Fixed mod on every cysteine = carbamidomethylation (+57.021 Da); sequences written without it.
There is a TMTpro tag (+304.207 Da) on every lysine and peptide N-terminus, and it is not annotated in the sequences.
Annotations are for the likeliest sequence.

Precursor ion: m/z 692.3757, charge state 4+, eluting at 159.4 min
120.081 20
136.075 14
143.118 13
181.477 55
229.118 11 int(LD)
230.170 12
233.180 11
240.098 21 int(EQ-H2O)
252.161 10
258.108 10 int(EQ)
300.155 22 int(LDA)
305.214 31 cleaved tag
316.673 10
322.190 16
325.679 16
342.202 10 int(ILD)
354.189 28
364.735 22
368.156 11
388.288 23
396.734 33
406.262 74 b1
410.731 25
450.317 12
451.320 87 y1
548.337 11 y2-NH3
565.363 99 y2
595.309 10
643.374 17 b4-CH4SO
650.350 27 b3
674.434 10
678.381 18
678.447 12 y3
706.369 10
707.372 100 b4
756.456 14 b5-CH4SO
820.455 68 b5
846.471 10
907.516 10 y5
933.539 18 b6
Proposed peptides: {"TPM(+15.99)GIILDALEQQEDNINK": "99%"}
Molecular formula: C107[13C]14H202N26[15N]4O40S
Monoisotopic mass: 2765.4766 Da
Share of listed intensity explained: 62%
Organism: Mus musculus
Neutral mass: 2765.474 Da
Stretches of unproven order: P2-M3, L7-E14, D15-N16

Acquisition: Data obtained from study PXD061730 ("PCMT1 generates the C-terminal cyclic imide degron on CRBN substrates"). The study's record names Homo sapiens and Mus musculus. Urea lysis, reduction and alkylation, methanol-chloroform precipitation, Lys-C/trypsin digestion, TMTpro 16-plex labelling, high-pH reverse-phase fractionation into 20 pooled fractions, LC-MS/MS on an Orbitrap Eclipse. Sample details: run type: fraction series; material: hippocampus; tmt channels: wild type and Crbn knockout mice (4 each); fraction: 14. The peptides come from proteins digested with trypsin. Acquired on Orbitrap Eclipse with HCD.